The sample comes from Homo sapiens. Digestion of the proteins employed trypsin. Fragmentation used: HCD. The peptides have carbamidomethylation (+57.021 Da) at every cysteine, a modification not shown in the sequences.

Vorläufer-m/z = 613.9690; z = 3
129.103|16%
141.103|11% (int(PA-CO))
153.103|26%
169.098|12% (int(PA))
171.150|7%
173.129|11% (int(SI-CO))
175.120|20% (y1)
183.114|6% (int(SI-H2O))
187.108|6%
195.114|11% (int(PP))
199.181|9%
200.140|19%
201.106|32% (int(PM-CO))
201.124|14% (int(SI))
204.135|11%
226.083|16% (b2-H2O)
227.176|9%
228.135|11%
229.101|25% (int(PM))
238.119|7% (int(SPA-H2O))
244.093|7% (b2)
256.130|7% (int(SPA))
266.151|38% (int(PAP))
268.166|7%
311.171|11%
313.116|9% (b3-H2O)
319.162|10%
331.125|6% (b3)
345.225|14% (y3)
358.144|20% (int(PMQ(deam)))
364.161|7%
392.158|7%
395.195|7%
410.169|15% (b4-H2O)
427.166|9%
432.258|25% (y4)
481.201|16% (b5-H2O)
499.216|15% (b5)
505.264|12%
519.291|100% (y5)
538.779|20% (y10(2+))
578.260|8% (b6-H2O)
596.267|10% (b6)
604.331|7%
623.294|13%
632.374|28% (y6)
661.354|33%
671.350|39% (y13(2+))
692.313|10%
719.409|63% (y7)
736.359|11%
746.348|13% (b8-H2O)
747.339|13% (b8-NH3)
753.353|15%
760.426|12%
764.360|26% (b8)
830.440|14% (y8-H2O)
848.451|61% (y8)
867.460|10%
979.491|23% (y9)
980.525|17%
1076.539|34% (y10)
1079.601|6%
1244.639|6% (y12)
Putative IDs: {"ENSPAPPAPMQ(deam)SISSGIR": 0.99}
Precursor mass error: +1.0 ppm | Share of listed intensity explained: 71% | Bond coverage: 13 of 17 | From protein: Transmembrane protein 184A (TMEM184A, Q6ZMB5) | Position in protein: 334-351 | Species: Homo sapiens | Neutral mass: 1838.885 Da